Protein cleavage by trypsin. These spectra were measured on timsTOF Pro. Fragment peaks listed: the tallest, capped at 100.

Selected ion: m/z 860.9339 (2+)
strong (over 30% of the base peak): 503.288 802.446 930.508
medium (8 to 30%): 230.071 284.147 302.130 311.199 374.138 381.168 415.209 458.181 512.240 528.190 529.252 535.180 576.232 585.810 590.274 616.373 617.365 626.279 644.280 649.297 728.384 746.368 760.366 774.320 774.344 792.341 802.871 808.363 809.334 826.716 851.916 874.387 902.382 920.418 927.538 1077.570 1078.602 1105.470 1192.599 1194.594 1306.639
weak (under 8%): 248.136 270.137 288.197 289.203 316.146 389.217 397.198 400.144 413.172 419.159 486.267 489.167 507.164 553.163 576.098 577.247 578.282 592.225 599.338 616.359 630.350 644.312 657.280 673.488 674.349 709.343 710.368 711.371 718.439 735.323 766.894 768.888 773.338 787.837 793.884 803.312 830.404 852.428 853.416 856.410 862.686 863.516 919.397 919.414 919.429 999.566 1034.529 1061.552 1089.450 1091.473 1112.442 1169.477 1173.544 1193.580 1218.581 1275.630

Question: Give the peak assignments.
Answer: 288.197 y2 | 503.288 y4 | 616.373 y5 | 802.446 y6 | 930.508 y7 | 1077.570 y8 | 1192.599 y9 | 1306.639 y10 | 710.368 y11++ | 302.130 b3 | 415.209 b4 | 529.252 b5 | 644.280 b6 | 919.414 b8 | 1105.470 b9 | 1218.581 b10 | 486.267 y4-NH3 | 599.338 y5-NH3 | 802.871 y13-NH3++ | 397.198 b4-H2O | 626.279 b6-H2O | 773.338 b7-H2O | 774.320 b7-NH3 | 902.382 b8-NH3 | 851.916 precursor-H2O++ | 852.428 precursor-NH3++ | 316.146 int(SDL) | 458.181 int(DLND) | 920.418 b8 isotope

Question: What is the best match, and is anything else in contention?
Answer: {"VSDLNDFQWISQLR": "very likely"}

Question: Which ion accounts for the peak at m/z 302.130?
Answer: The ion b3 accounts for m/z 302.130: the first 3 residues (VSD), charge 1+.

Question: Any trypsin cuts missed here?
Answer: No site was missed.

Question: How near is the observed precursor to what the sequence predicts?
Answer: Calculated m/z 860.9363 implies an error of -2.8 ppm.